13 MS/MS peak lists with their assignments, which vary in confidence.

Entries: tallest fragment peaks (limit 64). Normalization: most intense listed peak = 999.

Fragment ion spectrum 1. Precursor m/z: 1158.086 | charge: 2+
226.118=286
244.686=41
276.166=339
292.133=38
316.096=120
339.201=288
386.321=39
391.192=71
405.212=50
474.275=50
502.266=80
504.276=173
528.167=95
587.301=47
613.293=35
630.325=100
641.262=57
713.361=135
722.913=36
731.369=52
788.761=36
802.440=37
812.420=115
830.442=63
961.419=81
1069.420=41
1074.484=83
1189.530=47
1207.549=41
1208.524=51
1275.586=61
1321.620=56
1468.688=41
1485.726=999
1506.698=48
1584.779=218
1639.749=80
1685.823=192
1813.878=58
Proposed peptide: PQLYQTVPLSNISQAEQQDR
Reliability: 0.90
Ion assignments: 226.12 = b2+; 339.20 = b3+; 405.21 = QLY internal; 502.27 = b4+; 613.29 = b5-NH3+; 630.33 = b5+; 713.36 = b6-H2O+; 731.37 = b6+; 802.44 = a7+; 812.42 = b7-H2O+; 830.44 = b7+; 961.42 = y8+; 1275.59 = y11+; 1468.69 = y13-NH3+; 1485.73 = y13+; 1584.78 = y14+; 1685.82 = y15+; 1813.88 = y16+

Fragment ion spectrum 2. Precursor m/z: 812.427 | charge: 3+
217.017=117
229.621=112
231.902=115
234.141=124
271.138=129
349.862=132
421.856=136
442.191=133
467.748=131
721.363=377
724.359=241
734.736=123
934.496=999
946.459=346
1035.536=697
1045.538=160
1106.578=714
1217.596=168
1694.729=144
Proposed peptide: IIQHGGDPQVGNLATPINASAFSK
Reliability: 0.90
Ion assignments: 234.14 = y2+; 271.14 = VGN internal; 467.75 = y9++; 721.36 = b7+; 724.36 = y7+; 934.50 = y9+; 946.46 = b9+; 1035.54 = y10+; 1045.54 = b10+; 1106.58 = y11+

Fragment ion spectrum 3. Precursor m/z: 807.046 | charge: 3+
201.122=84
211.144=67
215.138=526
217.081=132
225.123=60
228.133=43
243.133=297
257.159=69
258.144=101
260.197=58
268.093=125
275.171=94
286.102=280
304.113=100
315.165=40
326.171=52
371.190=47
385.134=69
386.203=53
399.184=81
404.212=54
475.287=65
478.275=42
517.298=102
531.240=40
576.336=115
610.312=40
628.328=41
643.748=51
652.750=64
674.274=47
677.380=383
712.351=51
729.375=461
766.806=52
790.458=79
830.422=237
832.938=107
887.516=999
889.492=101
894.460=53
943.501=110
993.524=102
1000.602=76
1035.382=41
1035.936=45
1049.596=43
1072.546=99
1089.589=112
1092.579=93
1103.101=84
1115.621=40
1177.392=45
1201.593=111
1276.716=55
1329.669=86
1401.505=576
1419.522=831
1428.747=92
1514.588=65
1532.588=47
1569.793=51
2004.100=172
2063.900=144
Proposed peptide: ELLSEYDFPGDDIPITTGSALK and a calcium ion in place of two protons (+37.947 Da), position not fixed by the fragments
Reliability: 0.90
Ion assignments: 201.12 = y4-NH3++; 211.14 = IP internal; 215.14 = a2+; 225.12 = b2-H2O+; 243.13 = b2+; 260.20 = y2+; 326.17 = DIP internal; 385.13 = PGDD internal; 475.29 = y5+; 576.34 = y6+; 677.38 = y7+; 790.46 = y8+; 887.52 = y9+; 1000.60 = y10+; 1035.38 = b8+; 1115.62 = y11+; 1401.51 = b12-H2O+; 1419.52 = b12+; 1514.59 = b13-H2O+; 1532.59 = b13+; 2063.90 = y19+

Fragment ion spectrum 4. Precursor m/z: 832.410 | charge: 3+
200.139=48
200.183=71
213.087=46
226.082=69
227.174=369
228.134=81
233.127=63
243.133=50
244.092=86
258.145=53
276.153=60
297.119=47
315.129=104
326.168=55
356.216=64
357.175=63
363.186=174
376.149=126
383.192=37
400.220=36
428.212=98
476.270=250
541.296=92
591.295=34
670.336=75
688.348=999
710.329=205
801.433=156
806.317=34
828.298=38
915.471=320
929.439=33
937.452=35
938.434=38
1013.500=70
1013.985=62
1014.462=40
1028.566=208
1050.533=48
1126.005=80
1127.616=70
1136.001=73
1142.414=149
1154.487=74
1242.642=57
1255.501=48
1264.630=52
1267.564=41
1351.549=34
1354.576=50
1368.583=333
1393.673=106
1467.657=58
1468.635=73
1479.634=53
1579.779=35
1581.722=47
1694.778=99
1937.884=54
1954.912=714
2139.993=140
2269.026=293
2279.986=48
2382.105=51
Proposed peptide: IIENAPYDSVEDVLNIPDLSEK with a sodium ion in place of a proton (+21.982 Da); the site is not settled
Reliability: 0.90
Ion assignments: 200.14 = LN-CO internal; 213.09 = PD internal; 226.08 = EN-H2O internal; 227.17 = b2+; 228.13 = LN internal; 243.13 = IE internal; 244.09 = EN internal; 258.15 = y2-H2O+; 276.15 = y2+; 297.12 = ENA-H2O internal; 315.13 = ENA internal; 326.17 = IPD internal; 356.22 = b3+; 357.18 = IEN internal; 363.19 = y3+; 376.15 = PYD internal; 428.21 = IENA internal; 476.27 = y4+; 541.30 = b5+; 591.30 = y5+; 670.34 = y6-H2O+; 688.35 = y6+; 801.43 = y7+; 915.47 = y8+; 929.44 = y16++; 1028.57 = y9+; 1126.01 = y20-H2O++; 1127.62 = y10+; 1242.64 = y11+; 1351.55 = b12-NH3+; 1368.58 = b12+; 1393.67 = y12+; 1467.66 = b13+; 1579.78 = y14+; 1694.78 = b15+; 1937.88 = y17-NH3+; 1954.91 = y17+; 2139.99 = y19+; 2269.03 = y20+; 2382.11 = y21+

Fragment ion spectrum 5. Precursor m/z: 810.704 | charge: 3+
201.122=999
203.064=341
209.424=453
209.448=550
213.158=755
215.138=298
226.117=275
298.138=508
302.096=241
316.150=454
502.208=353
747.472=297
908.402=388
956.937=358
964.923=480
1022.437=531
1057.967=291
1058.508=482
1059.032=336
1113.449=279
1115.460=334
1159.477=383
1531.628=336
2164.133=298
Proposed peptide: LSDADIANVAAYIADQAENNKW with a potassium ion in place of a proton (+37.956 Da); the site is not settled
Reliability: 0.40
Ion assignments: 201.12 = b2+; 298.14 = b3-H2O+; 302.10 = DAD internal; 316.15 = b3+; 502.21 = b5+; 908.40 = y16++; 1022.44 = y18++; 1057.97 = y19++; 1113.45 = y9+; 1531.63 = y13+

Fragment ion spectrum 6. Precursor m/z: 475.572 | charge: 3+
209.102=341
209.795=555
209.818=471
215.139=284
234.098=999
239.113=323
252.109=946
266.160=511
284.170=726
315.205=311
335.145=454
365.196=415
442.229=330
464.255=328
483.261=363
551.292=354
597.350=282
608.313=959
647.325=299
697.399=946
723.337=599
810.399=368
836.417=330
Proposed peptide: TGTSIELDGSVW[+3.9949]R
Reliability: 0.85
Ion assignments: 365.20 = y2+; 442.23 = b5-H2O+; 464.26 = y3+; 551.29 = y4+; 608.31 = y5+; 723.34 = y6+; 836.42 = y7+

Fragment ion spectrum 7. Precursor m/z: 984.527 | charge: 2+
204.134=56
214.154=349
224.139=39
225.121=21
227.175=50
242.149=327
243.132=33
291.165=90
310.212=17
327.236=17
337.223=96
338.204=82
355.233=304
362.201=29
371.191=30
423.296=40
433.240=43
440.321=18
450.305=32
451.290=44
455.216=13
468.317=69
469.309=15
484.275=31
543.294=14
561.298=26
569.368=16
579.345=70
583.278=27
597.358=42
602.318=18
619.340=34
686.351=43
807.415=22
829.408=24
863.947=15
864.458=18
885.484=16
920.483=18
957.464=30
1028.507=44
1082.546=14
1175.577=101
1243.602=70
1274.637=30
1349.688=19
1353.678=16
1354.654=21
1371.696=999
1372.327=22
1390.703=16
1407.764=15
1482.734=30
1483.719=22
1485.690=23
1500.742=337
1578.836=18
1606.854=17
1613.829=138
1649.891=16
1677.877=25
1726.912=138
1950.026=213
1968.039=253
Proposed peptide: no reliable match

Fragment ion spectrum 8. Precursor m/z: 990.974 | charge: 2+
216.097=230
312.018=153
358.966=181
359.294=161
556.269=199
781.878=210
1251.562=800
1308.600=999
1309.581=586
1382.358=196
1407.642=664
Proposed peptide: NTTSAVVGPSGVNEGW[+31.9898]AFR
Reliability: 0.35
Ion assignments: 216.10 = b2+; 556.27 = b6-H2O+; 1251.56 = y11+; 1308.60 = y12+; 1407.64 = y13+

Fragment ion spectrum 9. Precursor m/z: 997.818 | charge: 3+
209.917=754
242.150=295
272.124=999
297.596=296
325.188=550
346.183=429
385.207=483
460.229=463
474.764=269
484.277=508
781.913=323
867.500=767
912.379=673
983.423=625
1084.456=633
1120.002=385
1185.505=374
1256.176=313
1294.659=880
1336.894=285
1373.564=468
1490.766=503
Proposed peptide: AAEIVVQRPGDSAPVQTSTTASYSNN[+0.9840]GNR
Reliability: 0.55
Alternatives: AAEIVVQRPGDSAPVQTSTTASYSN[+0.9840]NGNR, 0.30
These differ only in where the modification sits.
Ion assignments, assuming the first: 272.12 = b3+; 325.19 = PVQ internal; 346.18 = y3+; 385.21 = b4+; 484.28 = b5+; 867.50 = b8+; 912.38 = y8+; 983.42 = y9+; 1084.46 = y10+; 1185.51 = y11+; 1294.66 = b13+

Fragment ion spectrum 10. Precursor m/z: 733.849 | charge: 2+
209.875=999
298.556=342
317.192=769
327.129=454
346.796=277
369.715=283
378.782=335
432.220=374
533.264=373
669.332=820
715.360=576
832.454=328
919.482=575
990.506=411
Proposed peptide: M[+15.9949]TNNASSIVTN[+0.9840]AAR
Reliability: 0.90
Ion assignments: 317.19 = y3+; 432.22 = y4+; 533.26 = y5+; 832.45 = y8+; 919.48 = y9+; 990.51 = y10+

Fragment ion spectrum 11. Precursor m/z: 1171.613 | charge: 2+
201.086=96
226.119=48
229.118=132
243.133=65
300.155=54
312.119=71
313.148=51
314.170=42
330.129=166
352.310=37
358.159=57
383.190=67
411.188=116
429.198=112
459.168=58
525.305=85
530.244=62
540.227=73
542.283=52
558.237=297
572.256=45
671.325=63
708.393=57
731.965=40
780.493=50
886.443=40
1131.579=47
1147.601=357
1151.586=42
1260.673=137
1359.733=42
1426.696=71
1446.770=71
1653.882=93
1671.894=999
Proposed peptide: no reliable match

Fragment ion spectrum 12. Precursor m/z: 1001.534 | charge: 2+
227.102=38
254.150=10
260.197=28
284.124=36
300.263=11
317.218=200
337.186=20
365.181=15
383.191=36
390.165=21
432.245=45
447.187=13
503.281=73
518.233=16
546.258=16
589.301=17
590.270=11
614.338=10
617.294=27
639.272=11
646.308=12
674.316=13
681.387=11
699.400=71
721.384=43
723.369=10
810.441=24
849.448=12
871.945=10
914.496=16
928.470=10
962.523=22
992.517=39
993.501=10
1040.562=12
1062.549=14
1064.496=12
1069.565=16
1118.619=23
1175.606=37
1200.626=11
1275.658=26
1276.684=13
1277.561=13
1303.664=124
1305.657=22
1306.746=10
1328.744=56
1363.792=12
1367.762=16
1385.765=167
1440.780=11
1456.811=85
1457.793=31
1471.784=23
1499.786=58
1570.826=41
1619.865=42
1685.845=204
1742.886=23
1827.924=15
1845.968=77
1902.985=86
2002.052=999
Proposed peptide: none found

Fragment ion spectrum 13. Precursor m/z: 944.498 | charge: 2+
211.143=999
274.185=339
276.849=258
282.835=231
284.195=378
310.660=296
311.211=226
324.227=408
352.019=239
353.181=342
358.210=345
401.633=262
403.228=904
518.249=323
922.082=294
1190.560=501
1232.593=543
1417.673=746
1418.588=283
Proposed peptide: LPLFNASSAQEVLN[+0.9840]EVR
Reliability: 0.85
Ion assignments: 211.14 = b2+; 274.19 = y2+; 324.23 = b3+; 358.21 = PLF internal; 403.23 = y3+; 518.25 = y4+; 1232.59 = y11+; 1417.67 = y13+

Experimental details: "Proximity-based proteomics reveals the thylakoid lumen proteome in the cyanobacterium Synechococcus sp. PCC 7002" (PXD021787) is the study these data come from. The study covers Synechococcus sp. and Picosynechococcus sp. PCC 7002. The digest was prepared with trypsin. Spectra from Q Exactive HF-X. The software merged each recognised isotope cluster into one peak at charge 1.